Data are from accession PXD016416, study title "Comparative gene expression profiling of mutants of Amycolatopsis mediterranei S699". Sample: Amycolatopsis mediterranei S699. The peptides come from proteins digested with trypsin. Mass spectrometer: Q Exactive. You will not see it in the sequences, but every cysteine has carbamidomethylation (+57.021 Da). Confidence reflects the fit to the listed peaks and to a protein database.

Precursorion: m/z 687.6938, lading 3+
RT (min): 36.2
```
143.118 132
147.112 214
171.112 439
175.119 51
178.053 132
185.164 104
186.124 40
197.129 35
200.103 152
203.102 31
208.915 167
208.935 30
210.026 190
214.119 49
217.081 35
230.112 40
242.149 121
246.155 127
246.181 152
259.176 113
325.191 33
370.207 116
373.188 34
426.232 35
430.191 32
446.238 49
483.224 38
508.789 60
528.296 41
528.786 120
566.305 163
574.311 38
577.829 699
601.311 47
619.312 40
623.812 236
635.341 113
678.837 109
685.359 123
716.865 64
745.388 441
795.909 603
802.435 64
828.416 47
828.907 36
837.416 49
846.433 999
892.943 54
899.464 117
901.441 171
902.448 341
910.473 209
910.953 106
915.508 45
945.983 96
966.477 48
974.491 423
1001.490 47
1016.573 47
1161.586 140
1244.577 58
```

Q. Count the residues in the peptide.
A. 19 residues long.

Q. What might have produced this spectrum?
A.
1. LGAQTTGYDVRPEVAEQVK, confident

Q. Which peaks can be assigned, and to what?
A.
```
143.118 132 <a2>
147.112 214 <y1>
171.112 439 <b2>
175.119 51 <none>
178.053 132 <none>
185.164 104 <none>
186.124 40 <none>
197.129 35 <none>
200.103 152 <int(AQ)>
203.102 31 <int(TT)>
208.915 167 <none>
208.935 30 <none>
210.026 190 <none>
214.119 49 <none>
217.081 35 <none>
230.112 40 <int(QT)>
242.149 121 <b3>
246.155 127 <none>
246.181 152 <y2>
259.176 113 <none>
325.191 33 <none>
370.207 116 <b4>
373.188 34 <none>
426.232 35 <none>
430.191 32 <none>
446.238 49 <none>
483.224 38 <none>
508.789 60 <none>
528.296 41 <y9^2+>
528.786 120 <none>
566.305 163 <none>
574.311 38 <y5>
577.829 699 <y10^2+>
601.311 47 <none>
619.312 40 <none>
623.812 236 <none>
635.341 113 <y11^2+>
678.837 109 <none>
685.359 123 <none>
716.865 64 <y12^2+>
745.388 441 <y13^2+>
795.909 603 <y14^2+>
802.435 64 <y7>
828.416 47 <none>
828.907 36 <none>
837.416 49 <y15-18^2+>
846.433 999 <y15^2+>
892.943 54 <none>
899.464 117 <none>
901.441 171 <none>
902.448 341 <none>
910.473 209 <y16^2+>
910.953 106 <none>
915.508 45 <none>
945.983 96 <y17^2+>
966.477 48 <none>
974.491 423 <y18^2+>
1001.490 47 <none>
1016.573 47 <none>
1161.586 140 <none>
1244.577 58 <none>
```

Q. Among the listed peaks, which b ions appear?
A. b2, b3 and b4.

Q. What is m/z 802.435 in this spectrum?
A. That's y7 at m/z 802.435, in other words the last 7 residues (EVAEQVK), charge 1+.

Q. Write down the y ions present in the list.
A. y1, y2, y5, y7, y9, y10, y11, y12, y13, y14, y15, y16, y17 and y18.

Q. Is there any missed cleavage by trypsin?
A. Zero missed sites.